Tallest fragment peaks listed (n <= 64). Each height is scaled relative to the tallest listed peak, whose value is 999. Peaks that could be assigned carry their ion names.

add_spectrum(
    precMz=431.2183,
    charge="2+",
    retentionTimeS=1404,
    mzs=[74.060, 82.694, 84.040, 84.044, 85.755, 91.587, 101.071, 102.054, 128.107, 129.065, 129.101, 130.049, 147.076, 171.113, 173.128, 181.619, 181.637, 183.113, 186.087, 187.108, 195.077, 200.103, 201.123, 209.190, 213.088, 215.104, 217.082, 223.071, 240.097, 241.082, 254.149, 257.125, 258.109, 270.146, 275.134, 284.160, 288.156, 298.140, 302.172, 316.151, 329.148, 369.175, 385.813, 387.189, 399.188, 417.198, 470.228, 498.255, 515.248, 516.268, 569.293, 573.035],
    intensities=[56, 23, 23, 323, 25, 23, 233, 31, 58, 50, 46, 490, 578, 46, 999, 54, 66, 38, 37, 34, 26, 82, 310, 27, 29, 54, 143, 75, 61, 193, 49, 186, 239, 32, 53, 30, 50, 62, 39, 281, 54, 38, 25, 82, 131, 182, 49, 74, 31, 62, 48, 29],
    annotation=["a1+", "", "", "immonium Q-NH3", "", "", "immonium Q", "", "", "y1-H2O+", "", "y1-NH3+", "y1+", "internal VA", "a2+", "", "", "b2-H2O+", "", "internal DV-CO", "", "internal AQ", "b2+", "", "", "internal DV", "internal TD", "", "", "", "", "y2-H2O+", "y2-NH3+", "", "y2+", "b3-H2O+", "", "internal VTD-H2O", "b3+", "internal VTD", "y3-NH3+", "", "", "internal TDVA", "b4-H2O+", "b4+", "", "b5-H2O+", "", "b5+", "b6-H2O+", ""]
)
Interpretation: TVTDVAQQ (confidence 99%)
Modified residues: none
Calculated monoisotopic mass: 860.4240 Da
Precursor mass error: -2.2 ppm
Share of listed intensity explained: 82%
Bond coverage: 6 of 7
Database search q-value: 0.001
Cleavage: one end was not made by the enzyme
Stretches of unproven order: T1-V2

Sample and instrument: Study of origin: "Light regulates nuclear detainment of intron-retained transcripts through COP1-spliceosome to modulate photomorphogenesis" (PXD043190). Source organism: Arabidopsis thaliana. The sample: genotype: DCS2 overexpression (YFP tag); treatment: immunoprecipitation bait DCS2 (YFP tag). Digestion enzyme: trypsin. Fragment spectra were generated by HCD and measured on Orbitrap Fusion.